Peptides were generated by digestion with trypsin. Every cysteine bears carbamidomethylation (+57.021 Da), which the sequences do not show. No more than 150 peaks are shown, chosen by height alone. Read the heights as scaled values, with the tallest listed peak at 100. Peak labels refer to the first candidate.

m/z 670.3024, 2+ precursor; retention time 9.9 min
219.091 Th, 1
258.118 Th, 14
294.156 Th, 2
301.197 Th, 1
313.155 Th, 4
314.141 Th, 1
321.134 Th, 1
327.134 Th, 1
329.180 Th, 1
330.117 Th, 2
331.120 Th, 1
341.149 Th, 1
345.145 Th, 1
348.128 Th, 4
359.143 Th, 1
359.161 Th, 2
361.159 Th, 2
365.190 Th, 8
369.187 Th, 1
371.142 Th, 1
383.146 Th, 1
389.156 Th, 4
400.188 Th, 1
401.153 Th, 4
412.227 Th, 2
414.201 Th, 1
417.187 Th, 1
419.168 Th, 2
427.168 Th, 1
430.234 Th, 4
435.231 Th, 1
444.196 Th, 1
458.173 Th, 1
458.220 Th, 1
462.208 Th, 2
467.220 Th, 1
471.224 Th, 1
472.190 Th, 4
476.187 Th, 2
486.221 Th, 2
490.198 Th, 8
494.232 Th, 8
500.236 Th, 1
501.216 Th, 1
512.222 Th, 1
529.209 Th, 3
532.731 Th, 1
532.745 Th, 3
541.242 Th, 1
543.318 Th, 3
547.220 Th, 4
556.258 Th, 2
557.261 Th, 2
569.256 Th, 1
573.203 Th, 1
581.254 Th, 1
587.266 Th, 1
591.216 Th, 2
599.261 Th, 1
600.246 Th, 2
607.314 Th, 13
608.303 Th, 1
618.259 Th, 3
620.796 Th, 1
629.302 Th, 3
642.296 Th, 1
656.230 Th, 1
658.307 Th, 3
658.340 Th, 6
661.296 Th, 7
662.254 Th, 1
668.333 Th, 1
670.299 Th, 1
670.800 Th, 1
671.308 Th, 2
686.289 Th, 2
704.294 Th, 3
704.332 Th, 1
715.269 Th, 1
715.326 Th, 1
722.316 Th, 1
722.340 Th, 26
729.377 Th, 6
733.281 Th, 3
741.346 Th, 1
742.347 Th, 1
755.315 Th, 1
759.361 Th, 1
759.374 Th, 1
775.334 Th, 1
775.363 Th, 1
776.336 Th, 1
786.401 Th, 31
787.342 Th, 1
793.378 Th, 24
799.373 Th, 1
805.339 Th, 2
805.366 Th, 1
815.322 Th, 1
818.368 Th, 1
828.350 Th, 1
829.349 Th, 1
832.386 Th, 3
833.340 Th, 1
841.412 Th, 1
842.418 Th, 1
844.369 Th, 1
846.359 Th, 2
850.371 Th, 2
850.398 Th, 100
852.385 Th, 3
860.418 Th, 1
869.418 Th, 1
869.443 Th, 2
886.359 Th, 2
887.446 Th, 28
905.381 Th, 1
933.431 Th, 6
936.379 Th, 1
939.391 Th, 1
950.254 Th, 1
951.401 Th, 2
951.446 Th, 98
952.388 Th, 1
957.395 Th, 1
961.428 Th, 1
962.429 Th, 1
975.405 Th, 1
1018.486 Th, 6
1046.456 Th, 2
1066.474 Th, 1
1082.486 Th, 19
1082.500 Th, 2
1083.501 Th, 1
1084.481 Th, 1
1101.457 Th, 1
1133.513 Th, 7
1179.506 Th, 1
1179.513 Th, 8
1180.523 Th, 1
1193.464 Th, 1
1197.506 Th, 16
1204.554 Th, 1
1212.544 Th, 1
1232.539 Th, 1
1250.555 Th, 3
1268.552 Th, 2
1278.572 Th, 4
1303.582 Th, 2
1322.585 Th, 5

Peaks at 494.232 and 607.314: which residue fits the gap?
It works out to 113.082, which fits leucine or isoleucine (L/I) (residue mass 113.084).

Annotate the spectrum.
365.190  y3 +AM[Oxidation]K
494.232  y4 +E
607.314  y5 +I
722.340  y6 +D
793.378  y7 +A
850.398  y8 +G
951.446  y9 +T
1082.486  y10 +M
1197.506  y11 +D
599.261  y11²⁺
1268.552  y12 +A
389.156  b4
490.198  b5 +T
547.220  b6 +G
618.259  b7 +A
733.281  b8 +D
846.359  b9 +I
975.405  b10 +E
1046.456  b11 +A
543.318  y5-CH4SO
658.340  y6-CH4SO
704.332  y6-H2O
729.377  y7-CH4SO
775.363  y7-H2O
786.401  y8-CH4SO
832.386  y8-H2O
417.187  y8-NH3²⁺
887.446  y9-CH4SO
933.431  y9-H2O
467.220  y9-H2O²⁺
1018.486  y10-CH4SO
532.745  y10-H2O²⁺
1133.513  y11-CH4SO
1179.513  y11-H2O
1204.554  y12-CH4SO
1250.555  y12-H2O
371.142  b4-H2O
472.190  b5-H2O
529.209  b6-H2O
600.246  b7-H2O
715.269  b8-H2O
828.350  b9-H2O
957.395  b10-H2O
818.368  a9
661.296  parent-H2O²⁺
670.299  parent²⁺
670.800  parent²⁺ 13C
671.308  parent²⁺ 13C2
829.349  b9-H2O 13C
1180.523  y11-H2O 13C

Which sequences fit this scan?
AADMTGADIEAM[Oxidation]K, probability 0.99

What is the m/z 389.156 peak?
At m/z 389.156 the ion is b4, which denotes the first 4 residues (AADM), charge 1+.

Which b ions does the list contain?
b4, b5, b6, b7, b8, b9, b10 and b11.

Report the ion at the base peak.
The signal at m/z 850.398 corresponds to y8, namely the last 8 residues (GADIEAMK), charge 1+.